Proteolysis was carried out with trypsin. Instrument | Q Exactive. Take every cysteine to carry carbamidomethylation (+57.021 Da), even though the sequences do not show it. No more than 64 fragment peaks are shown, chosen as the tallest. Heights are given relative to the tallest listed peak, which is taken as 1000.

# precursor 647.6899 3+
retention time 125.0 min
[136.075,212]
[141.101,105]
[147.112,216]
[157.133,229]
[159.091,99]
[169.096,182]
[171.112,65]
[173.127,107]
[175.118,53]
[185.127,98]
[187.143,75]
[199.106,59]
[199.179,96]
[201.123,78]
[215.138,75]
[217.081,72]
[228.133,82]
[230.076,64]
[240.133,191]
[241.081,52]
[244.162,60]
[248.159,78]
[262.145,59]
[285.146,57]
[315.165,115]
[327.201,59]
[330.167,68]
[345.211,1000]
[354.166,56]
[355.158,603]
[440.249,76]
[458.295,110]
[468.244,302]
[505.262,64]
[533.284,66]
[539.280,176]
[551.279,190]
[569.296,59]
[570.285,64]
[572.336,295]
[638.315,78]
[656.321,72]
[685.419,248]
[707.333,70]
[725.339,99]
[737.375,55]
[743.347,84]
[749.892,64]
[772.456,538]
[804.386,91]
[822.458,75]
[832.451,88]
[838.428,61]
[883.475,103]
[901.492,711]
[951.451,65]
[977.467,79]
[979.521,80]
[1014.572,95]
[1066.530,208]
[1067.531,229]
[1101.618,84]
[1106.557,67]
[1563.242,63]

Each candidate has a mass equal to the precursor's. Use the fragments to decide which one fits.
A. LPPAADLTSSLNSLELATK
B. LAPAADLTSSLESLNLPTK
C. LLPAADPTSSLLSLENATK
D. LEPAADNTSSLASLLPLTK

B, i.e. LAPAADLTSSLESLNLPTK. The counts of b and y ions that match are 2 for A, 12 for B, 2 for C and 3 for D.

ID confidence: almost certain
Annotated peaks: 345.211 y3, 901.492 y8, 355.158 int PAAD, 772.456 y7, 468.244 int PAADL, 572.336 y5, 685.419 y6, 157.133 a2, 147.112 y1, 240.133 int APA, 169.096 int AP, 539.280 b6, 315.165 int SLN, 458.295 y4, 173.127 int SL-CO, 141.101 int AP-CO, 883.475 y8-H2O, 185.127 b2, 1014.572 y9, 1101.618 y10, 228.133 int LN, 248.159 y2, 201.123 int SL, 215.138 int LT, 187.143 int LT-CO, 217.081 int ES, 330.167 int DLT, 171.112 int PT-CO, 199.106 int PT, 327.201 y3-H2O